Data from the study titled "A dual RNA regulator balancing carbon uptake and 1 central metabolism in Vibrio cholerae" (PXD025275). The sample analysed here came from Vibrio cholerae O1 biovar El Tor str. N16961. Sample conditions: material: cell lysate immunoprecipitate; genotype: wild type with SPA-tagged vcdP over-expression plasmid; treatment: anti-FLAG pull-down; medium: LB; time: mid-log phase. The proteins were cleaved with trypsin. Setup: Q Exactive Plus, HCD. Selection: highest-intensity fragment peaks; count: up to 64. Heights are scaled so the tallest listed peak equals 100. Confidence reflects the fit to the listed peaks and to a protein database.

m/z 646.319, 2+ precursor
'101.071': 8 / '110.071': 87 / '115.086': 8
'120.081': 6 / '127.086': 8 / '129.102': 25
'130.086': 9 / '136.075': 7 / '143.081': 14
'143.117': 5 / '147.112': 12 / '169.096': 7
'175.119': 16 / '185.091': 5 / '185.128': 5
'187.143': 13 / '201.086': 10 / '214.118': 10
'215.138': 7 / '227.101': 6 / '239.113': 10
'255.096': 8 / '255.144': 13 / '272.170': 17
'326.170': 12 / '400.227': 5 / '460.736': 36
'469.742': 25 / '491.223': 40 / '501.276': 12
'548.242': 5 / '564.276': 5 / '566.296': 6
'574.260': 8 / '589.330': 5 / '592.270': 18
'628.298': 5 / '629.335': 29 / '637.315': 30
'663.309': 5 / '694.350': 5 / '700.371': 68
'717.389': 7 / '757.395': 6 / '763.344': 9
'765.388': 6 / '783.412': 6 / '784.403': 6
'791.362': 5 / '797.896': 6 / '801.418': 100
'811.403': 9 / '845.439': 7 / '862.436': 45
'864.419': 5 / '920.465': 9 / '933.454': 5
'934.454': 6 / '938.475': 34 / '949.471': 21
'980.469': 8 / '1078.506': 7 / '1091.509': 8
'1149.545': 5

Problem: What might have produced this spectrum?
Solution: AAAESPAQYVER
Probability: 99%
Alternative assignments: n/a

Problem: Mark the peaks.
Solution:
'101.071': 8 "Q immonium" / '110.071': 87 "n/a" / '115.086': 8 "a2"
'120.081': 6 "n/a" / '127.086': 8 "n/a" / '129.102': 25 "n/a"
'130.086': 9 "n/a" / '136.075': 7 "Y immonium" / '143.081': 14 "b2"
'143.117': 5 "n/a" / '147.112': 12 "n/a" / '169.096': 7 "n/a"
'175.119': 16 "y1" / '185.091': 5 "n/a" / '185.128': 5 "n/a"
'187.143': 13 "n/a" / '201.086': 10 "n/a" / '214.118': 10 "b3"
'215.138': 7 "n/a" / '227.101': 6 "n/a" / '239.113': 10 "n/a"
'255.096': 8 "n/a" / '255.144': 13 "n/a" / '272.170': 17 "n/a"
'326.170': 12 "n/a" / '400.227': 5 "n/a" / '460.736': 36 "n/a"
'469.742': 25 "n/a" / '491.223': 40 "n/a" / '501.276': 12 "n/a"
'548.242': 5 "n/a" / '564.276': 5 "n/a" / '566.296': 6 "y4"
'574.260': 8 "n/a" / '589.330': 5 "n/a" / '592.270': 18 "n/a"
'628.298': 5 "n/a" / '629.335': 29 "n/a" / '637.315': 30 "parent-H2O++"
'663.309': 5 "n/a" / '694.350': 5 "y5" / '700.371': 68 "n/a"
'717.389': 7 "n/a" / '757.395': 6 "n/a" / '763.344': 9 "n/a"
'765.388': 6 "y6" / '783.412': 6 "n/a" / '784.403': 6 "n/a"
'791.362': 5 "n/a" / '797.896': 6 "n/a" / '801.418': 100 "n/a"
'811.403': 9 "n/a" / '845.439': 7 "n/a" / '862.436': 45 "y7"
'864.419': 5 "n/a" / '920.465': 9 "n/a" / '933.454': 5 "n/a"
'934.454': 6 "n/a" / '938.475': 34 "n/a" / '949.471': 21 "y8"
'980.469': 8 "n/a" / '1078.506': 7 "y9" / '1091.509': 8 "n/a"
'1149.545': 5 "y10"

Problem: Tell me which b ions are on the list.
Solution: b2 and b3.

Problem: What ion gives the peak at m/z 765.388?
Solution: m/z 765.388 is labelled y6, which refers to the last 6 residues (AQYVER), charge 1+.